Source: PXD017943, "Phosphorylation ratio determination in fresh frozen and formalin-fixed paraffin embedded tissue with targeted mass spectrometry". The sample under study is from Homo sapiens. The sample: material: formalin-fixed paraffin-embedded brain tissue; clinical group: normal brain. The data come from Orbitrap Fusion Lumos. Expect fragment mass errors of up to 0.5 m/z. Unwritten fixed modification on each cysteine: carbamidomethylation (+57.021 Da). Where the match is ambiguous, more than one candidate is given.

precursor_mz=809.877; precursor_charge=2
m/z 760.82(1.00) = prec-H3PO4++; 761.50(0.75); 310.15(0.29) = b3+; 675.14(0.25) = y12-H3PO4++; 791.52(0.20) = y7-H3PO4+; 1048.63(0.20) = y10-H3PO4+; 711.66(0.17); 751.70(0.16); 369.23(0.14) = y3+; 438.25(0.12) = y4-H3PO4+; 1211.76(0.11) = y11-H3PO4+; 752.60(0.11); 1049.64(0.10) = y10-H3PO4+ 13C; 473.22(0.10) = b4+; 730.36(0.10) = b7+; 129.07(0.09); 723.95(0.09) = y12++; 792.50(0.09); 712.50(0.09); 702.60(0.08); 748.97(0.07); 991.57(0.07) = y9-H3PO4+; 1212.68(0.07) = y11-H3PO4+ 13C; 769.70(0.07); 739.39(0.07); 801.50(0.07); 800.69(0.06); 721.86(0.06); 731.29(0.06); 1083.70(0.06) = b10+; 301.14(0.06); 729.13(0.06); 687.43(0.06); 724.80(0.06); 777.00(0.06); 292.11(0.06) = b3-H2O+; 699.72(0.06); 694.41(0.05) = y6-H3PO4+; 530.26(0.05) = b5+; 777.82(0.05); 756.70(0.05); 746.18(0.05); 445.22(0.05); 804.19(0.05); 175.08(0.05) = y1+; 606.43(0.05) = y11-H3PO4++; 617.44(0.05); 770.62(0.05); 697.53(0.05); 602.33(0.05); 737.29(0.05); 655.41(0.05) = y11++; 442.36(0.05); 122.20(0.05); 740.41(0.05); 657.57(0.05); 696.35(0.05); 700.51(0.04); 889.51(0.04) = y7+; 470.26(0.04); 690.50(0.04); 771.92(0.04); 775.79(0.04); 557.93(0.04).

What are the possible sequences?
TAHYGSLPQKS[Phospho]HGR - 99%

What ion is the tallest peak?
The ion prec-H3PO4++ gives the peak at m/z 760.82; it corresponds to the whole peptide after loss of phosphoric acid.

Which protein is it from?
Myelin basic protein (MBP, P02686), residues 200 to 213.

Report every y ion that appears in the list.
y1, y3, y7, y11 and y12.

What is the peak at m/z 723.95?
The ion observed at m/z 723.95 is y12++. It represents the last 12 residues (HYGSLPQKSHGR), charge 2+.